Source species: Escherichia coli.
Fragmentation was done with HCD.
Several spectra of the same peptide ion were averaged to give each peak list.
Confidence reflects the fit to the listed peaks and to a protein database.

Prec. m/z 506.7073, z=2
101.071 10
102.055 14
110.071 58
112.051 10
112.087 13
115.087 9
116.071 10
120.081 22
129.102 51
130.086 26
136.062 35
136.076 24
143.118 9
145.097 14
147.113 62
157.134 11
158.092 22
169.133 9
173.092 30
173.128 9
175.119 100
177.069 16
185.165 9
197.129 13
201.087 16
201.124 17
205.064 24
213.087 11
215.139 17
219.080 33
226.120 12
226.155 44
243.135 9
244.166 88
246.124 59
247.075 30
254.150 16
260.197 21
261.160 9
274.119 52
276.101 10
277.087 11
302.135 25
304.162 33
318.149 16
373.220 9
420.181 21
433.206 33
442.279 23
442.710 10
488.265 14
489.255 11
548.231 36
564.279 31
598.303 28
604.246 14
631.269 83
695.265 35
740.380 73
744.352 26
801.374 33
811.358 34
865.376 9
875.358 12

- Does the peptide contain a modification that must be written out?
  Yes, it has oxidation on M1 and oxidation on M4.

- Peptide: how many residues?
  8 residues in total.

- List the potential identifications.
  M(ox)GIM(ox)DEER
Estimated confidence: near certain

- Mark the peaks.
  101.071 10 unassigned
102.055 14 immonium E
110.071 58 unassigned
112.051 10 unassigned
112.087 13 immonium R-NH3
115.087 9 unassigned
116.071 10 unassigned
120.081 22 unassigned
129.102 51 unassigned
130.086 26 unassigned
136.062 35 unassigned
136.076 24 unassigned
143.118 9 unassigned
145.097 14 unassigned
147.113 62 unassigned
157.134 11 unassigned
158.092 22 y1-NH3
169.133 9 unassigned
173.092 30 unassigned
173.128 9 unassigned
175.119 100 y1
177.069 16 a2
185.165 9 unassigned
197.129 13 unassigned
201.087 16 unassigned
201.124 17 unassigned
205.064 24 b2
213.087 11 unassigned
215.139 17 unassigned
219.080 33 unassigned
226.120 12 unassigned
226.155 44 unassigned
243.135 9 unassigned
244.166 88 unassigned
246.124 59 unassigned
247.075 30 unassigned
254.150 16 b3-CH4SO
260.197 21 unassigned
261.160 9 unassigned
274.119 52 unassigned
276.101 10 unassigned
277.087 11 unassigned
302.135 25 unassigned
304.162 33 y2
318.149 16 b3
373.220 9 unassigned
420.181 21 unassigned
433.206 33 y3
442.279 23 unassigned
442.710 10 unassigned
488.265 14 unassigned
489.255 11 unassigned
548.231 36 y4
564.279 31 unassigned
598.303 28 unassigned
604.246 14 unassigned
631.269 83 y5-CH4SO
695.265 35 y5
740.380 73 unassigned
744.352 26 y6-CH4SO
801.374 33 y7-CH4SO
811.358 34 unassigned
865.376 9 y7
875.358 12 unassigned